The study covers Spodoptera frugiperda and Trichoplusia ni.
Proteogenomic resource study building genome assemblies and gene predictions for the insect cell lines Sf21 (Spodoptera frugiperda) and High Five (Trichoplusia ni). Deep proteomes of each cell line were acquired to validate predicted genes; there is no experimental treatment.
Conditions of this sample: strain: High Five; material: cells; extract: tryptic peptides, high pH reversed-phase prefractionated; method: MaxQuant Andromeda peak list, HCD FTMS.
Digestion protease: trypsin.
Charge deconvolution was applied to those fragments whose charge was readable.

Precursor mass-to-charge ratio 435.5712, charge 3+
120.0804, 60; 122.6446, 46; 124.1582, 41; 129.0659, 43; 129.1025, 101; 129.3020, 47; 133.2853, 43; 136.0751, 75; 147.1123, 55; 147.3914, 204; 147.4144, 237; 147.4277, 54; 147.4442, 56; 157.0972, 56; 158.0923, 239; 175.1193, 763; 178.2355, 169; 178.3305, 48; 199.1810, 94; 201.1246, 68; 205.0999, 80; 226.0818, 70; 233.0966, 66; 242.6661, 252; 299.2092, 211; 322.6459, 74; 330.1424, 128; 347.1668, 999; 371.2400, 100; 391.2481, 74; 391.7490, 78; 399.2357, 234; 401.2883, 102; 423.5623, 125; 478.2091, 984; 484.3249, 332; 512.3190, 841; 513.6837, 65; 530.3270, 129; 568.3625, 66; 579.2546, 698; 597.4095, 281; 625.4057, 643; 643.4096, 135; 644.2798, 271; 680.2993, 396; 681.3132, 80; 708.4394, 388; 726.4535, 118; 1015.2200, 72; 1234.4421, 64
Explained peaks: y1+ (175.1193) | y3+ (347.1668) | y4+ (478.2091) | y5+ (579.2546) | y6+ (680.2993) | b3+ (399.2357) | b4+ (512.3190) | b5+ (625.4057) | b6+ (726.4535) | y1-NH3+ (158.0923) | y3-NH3+ (330.1424) | b6-H2O+ (708.4394) | a3+ (371.2400) | a4+ (484.3249) | a5+ (597.4095) | int(TM-CO) (205.0999) | int(TM) (233.0966)
Proposed sequence: LRELLTTMGDR (secure, 99%)
Formula: C54H97N17O18S
Precursor mass error: -0.0 ppm
Backbone bonds with an ion: 7 of 10
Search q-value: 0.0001
Organism: Spodoptera frugiperda
Measured neutral mass: 1303.692 Da
Residues whose order the peaks leave open: L1-E3, G9-D10